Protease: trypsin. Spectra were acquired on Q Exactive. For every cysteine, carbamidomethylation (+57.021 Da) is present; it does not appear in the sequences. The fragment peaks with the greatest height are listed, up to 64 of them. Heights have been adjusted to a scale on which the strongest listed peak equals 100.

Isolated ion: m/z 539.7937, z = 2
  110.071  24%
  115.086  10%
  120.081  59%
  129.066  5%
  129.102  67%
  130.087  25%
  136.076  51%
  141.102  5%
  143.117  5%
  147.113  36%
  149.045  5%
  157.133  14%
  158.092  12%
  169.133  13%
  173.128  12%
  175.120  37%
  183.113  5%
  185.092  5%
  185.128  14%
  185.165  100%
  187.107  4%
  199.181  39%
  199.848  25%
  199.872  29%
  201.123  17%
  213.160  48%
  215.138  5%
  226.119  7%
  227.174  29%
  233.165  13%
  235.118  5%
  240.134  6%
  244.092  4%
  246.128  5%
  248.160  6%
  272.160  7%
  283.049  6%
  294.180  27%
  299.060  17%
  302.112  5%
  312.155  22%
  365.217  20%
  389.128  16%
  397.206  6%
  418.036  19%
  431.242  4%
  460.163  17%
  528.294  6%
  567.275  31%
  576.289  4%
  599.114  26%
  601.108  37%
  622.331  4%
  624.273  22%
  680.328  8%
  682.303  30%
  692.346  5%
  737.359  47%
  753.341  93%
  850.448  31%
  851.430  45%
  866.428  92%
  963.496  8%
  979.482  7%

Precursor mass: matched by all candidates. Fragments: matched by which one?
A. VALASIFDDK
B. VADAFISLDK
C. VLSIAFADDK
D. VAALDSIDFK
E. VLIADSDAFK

Option E. The matched b and y ions number 1 for A, 1 for B, 3 for C, 2 for D and 8 for E.

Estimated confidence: 99%
Peak labels:
- 120.08: immonium F
- 129.10: y1-H2O
- 130.09: y1-NH3
- 147.11: y1
- 185.17: a2
- 213.16: b2
- 294.18: y2
- 365.22: y3
- 389.13: int(ADSD)
- 567.28: y5
- 682.30: y6
- 753.34: y7
- 866.43: y8